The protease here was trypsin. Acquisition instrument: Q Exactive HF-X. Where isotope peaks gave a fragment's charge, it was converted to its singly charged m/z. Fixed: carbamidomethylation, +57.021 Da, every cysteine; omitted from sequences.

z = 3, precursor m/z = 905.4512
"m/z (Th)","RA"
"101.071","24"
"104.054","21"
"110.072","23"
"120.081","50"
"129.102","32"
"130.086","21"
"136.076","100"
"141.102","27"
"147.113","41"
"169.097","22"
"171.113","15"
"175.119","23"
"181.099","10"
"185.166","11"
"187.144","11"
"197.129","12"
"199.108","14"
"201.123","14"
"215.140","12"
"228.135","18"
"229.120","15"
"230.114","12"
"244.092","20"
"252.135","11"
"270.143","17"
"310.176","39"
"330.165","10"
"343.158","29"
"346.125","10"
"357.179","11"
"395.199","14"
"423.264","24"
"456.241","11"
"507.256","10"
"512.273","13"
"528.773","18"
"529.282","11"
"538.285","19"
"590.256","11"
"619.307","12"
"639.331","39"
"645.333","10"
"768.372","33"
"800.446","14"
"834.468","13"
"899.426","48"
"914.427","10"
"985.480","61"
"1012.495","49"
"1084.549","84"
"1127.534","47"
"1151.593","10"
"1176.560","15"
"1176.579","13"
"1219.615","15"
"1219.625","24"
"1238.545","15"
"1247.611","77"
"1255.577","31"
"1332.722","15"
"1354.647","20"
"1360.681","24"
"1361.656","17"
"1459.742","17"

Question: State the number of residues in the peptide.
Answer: 23 residues long.

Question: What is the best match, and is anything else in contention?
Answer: APTLEAMRDVYIVQDLMETDLYK
Confidence in the match: 0.99
Other possibilities: none close

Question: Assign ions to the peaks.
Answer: [(101.071, "imm. Q"), (104.054, "imm. M"), (129.102, "y1-H2O"), (130.086, "y1-NH3"), (136.076, "imm. Y"), (141.102, "a2"), (147.113, "y1"), (169.097, "b2"), (171.113, "PT-CO internal"), (187.144, "TL-CO internal"), (197.129, "TL-H2O internal"), (199.108, "PT internal"), (201.123, "DL-CO internal"), (215.140, "TL internal"), (228.135, "VQ internal"), (229.120, "DL internal"), (244.092, "QD internal"), (252.135, "b3-H2O"), (270.143, "b3"), (310.176, "y2"), (330.165, "TDL internal"), (343.158, "VQD internal"), (346.125, "ETD internal"), (357.179, "QDL internal"), (423.264, "y3"), (456.241, "IVQD internal"), (512.273, "b5"), (538.285, "y4"), (639.331, "y5"), (768.372, "y6"), (899.426, "y7"), (914.427, "y15-NH3^2+"), (985.480, "b9"), (1012.495, "y8"), (1084.549, "b10"), (1127.534, "y9"), (1219.615, "a11"), (1238.545, "y10-NH3"), (1247.611, "b11"), (1255.577, "y10"), (1354.647, "y11"), (1360.681, "b12"), (1459.742, "b13")]

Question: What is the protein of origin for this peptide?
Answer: Mitogen-activated protein kinase 3 (Mapk3, P21708), residues 110 to 132.

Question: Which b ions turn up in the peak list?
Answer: b2, b3, b5, b9, b10, b11, b12 and b13.